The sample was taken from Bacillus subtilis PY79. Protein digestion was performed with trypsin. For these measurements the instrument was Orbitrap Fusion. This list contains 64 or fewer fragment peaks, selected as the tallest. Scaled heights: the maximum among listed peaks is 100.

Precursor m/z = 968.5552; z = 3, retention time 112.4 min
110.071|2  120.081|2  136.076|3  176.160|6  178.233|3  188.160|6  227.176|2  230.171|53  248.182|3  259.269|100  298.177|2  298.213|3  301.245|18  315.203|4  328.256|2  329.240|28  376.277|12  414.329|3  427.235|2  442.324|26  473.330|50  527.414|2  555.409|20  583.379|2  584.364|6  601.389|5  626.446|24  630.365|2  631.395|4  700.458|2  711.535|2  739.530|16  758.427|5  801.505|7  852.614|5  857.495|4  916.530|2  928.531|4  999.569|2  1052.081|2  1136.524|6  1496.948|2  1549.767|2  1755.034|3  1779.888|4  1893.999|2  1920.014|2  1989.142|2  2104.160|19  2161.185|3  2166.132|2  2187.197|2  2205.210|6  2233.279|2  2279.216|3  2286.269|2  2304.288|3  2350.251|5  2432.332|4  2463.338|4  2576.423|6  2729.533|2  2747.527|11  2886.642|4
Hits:
- [TMT6plex]-VLLALIDTGLTREEAYDTVQPK[TMT6plex]	0.99
Cleavages seen: 12 of 21; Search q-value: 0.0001; Protein: Adenylosuccinate lyase (purB, P12047); Protein positions: 357-378; Taxon: Bacillus subtilis; Measured neutral mass: 2902.644 Da
Peaks accounted for:
230.171  cleaved tag
473.330  y2
329.240  b1
442.324  b2
626.446  b4
555.409  b3
301.245  a1
739.530  b5
376.277  y1
801.505  y5
584.364  y3-NH3
852.614  b6
601.389  y3
414.329  a2
298.213  internal LLA
136.076  immonium Y
527.414  a3
2187.197  b18-NH3
583.379  y3-H2O
1920.014  y15-NH3
700.458  y4
2286.269  b19-NH3
916.530  y6
227.176  internal LL
711.535  a5
1052.081  b17^2